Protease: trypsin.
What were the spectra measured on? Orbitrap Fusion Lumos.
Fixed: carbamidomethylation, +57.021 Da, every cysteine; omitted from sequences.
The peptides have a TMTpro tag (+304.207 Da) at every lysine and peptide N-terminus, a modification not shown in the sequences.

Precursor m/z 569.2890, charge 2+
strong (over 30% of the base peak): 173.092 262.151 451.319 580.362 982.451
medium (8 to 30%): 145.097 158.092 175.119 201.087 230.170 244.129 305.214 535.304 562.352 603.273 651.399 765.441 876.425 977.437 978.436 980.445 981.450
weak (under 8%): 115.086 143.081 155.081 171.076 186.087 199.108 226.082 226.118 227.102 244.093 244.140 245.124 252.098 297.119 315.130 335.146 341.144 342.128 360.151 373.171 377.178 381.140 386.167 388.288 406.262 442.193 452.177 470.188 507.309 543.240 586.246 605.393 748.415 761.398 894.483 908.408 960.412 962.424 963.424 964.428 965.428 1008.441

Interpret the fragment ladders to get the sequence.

The precursor m/z of 569.2890 at charge 2+ translates to a neutral mass of 1136.563 Da.

y series, C-terminal residue first, counted from water plus a proton (19.018):
y1 175.119: +156.101 = R
y2 262.151: +87.032 = S
y3 377.178: +115.027 = D
y5 603.273: +226.095 = a gap, perhaps E + P
Step from the last y ion to MH+: 534.30 = a gap, perhaps E + T, or M + V, after taking off the terminal +304.21

b ladder, starting at 1.007 for a proton, read from the N-terminus:
b1 406.262: +405.255 = T with the terminal +304.21
b2 535.304: +129.042 = E
b4 761.398: +226.094 = a gap, perhaps E + P
b5 876.425: +115.027 = D
MH+ minus water minus the last b ion: 243.14 = a gap, perhaps R + S

What the steps support is TE{226.094}DSR; they leave the rest open.

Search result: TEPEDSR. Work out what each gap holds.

The gap of 226.094 is PE, calculated 226.095.
The whole peptide comes to 1136.563 Da, against 1136.563 measured.

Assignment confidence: high
Matched peaks: 158.092 (y1-NH3+) | 175.119 (y1+) | 244.140 (y2-H2O+) | 245.124 (y2-NH3+) | 262.151 (y2+) | 305.214 (whole tag) | 342.128 (int PED) | 360.151 (y3-NH3+) | 377.178 (y3+) | 406.262 (b1+) | 507.309 (a2+) | 535.304 (b2+) | 586.246 (y5-NH3+) | 603.273 (y5+) | 761.398 (b4+) | 876.425 (b5+)